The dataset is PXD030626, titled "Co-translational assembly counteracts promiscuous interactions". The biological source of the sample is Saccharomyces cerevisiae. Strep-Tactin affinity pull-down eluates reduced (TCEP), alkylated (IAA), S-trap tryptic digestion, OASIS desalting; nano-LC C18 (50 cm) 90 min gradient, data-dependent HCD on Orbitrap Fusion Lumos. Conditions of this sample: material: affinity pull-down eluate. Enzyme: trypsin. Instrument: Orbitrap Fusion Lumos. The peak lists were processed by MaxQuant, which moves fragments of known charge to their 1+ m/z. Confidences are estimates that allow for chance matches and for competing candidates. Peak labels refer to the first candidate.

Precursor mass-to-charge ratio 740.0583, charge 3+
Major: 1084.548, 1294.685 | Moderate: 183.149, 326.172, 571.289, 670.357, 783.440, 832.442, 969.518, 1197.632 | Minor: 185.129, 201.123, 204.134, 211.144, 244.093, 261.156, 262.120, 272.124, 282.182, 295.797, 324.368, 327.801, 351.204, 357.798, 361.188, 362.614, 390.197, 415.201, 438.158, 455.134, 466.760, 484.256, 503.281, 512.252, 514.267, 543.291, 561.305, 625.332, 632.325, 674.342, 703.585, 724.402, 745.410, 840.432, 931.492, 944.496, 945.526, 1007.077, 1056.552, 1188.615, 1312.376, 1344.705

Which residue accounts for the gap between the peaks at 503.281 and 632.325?
Here the gap is 129.044, a match for glutamate (E) with its residue mass of 129.043.

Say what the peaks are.
- 204.134: y2
- 261.156: y3
- 390.197: y4
- 503.281: y5
- 632.325: y6
- 745.410: y7
- 832.442: y8
- 945.526: y9
- 1188.615: y11
- 1344.705: y13
- 201.123: b2
- 561.305: b5
- 931.492: b9
- 1056.552: y10-NH3
- 543.291: b5-H2O
- 244.093: internal-EGG
- 272.124: internal-DVG
- 361.188: internal-FNV

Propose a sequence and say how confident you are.
SIFNVVDVGVDQLSIELEGGK
Confidence: 99%

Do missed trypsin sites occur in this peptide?
No site was missed.

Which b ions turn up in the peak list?
b2, b5 and b9.

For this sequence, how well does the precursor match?
Theoretical m/z = 740.0582, thus error = +0.1 ppm.

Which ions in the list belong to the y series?
y2, y3, y4, y5, y6, y7, y8, y9, y11 and y13.